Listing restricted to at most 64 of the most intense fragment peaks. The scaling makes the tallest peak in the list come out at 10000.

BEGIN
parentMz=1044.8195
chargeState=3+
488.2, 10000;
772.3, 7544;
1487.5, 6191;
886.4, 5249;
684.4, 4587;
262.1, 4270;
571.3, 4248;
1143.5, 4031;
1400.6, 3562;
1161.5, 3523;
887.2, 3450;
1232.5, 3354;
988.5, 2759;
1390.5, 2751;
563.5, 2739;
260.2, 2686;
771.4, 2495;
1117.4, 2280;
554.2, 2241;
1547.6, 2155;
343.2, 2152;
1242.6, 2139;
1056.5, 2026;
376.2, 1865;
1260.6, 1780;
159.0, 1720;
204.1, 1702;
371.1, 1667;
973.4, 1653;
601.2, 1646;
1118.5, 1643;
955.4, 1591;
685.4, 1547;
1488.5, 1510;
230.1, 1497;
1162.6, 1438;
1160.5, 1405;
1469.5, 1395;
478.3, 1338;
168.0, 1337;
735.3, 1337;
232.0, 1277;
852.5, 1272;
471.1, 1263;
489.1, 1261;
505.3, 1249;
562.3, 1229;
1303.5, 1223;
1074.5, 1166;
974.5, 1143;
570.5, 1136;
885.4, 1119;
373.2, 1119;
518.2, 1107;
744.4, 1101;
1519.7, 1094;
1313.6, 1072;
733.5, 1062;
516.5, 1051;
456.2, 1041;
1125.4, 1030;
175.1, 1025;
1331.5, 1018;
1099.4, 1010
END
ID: [TMT6plex]-LLDLSDSTSVAS[Phospho]FPSADETDGNLPESR
ID confidence: probable
Elemental formula: C126[13C]4H208N32[15N]O54P; Calculated monoisotopic mass: 3131.4387 Da; Mass error: -0.6 ppm; Protein: Rho-associated protein kinase 1 (ROCK1, Q13464); Position in protein: 1094-1120; Protein's organism: Homo sapiens
Peak annotations: 175.1 [y1], 262.1 [y2], 343.2 [b1], 456.2 [b2], 488.2 [y4], 489.1 [y4 isotope], 571.3 [b3], 601.2 [y5], 684.4 [b4], 685.4 [b4 isotope], 735.3 [y14-H2O++], 744.4 [y14++], 771.4 [b5], 772.3 [y7], 852.5 [y16-H3PO4++], 886.4 [b6], 955.4 [b7-H2O], 973.4 [b7], 974.5 [b7 isotope], 988.5 [y9], 1056.5 [b8-H2O], 1074.5 [b8], 1099.4 [y10-H2O], 1117.4 [y10], 1118.5 [y10 isotope], 1143.5 [b9-H2O], 1160.5 [b21-H3PO4++], 1161.5 [b9], 1162.6 [b9 isotope], 1232.5 [y11], 1242.6 [b10-H2O], 1260.6 [b10], 1303.5 [y12], 1313.6 [b11-H2O], 1331.5 [b11], 1390.5 [y13], 1487.5 [y14], 1488.5 [y14 isotope], 1547.6 [b13-H3PO4]

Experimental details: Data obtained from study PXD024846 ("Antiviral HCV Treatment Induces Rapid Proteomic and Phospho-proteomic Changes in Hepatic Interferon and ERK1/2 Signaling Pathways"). Organism(s): Homo sapiens. Sample details: material: liver biopsy; clinical group: chronic hepatitis C virus infection; treatment: before and after direct-acting antiviral therapy mixed in TMT plex. The spectra were recorded on Orbitrap Fusion. MS2 resolution: low (0.5 m/z tolerance).